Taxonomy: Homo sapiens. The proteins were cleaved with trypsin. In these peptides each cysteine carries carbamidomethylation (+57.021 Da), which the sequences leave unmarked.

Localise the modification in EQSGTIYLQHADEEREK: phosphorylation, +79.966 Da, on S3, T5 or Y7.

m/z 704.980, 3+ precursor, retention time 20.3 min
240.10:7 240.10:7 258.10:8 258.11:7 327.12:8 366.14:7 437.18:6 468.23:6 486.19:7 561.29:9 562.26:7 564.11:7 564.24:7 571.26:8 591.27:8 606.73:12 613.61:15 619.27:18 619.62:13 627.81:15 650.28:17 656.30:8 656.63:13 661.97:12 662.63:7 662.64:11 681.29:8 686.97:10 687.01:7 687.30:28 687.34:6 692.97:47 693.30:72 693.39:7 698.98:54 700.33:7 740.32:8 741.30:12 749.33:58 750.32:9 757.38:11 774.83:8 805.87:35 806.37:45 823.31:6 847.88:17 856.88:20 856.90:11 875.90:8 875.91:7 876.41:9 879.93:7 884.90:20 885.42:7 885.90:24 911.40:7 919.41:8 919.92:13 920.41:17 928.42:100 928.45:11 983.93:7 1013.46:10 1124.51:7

The position is Y7, as in EQSGTIY[Phospho]LQHADEEREK. When tested against y11++ at 749.33 and y12++ at 805.87, the placement at Y7 holds and the placement at T5 does not. y11++ at 749.33, y12++ at 805.87 and y14++ at 884.90: consistent with Y7, not with S3.

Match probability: 99%
Ions assigned:
928.42  y15++
749.33  y11++
698.98  precursor-H2O+++
806.37  y12++ iso1
805.87  y12++
884.90  y14++
619.27  b10++
847.88  y13-NH3++
920.41  y15-NH3++ iso1
627.81  y10++
919.92  y15-NH3++
661.97  y16+++
1013.46  y8
876.41  y7
561.29  y4
571.26  y9++
740.32  y11-H2O++
327.12  b3-H2O
919.41  y15-H2O++
875.90  y14-H2O++
240.10  b2-H2O
983.93  b16++
258.11  b2
562.26  y9-H2O++
1124.51  y9-NH3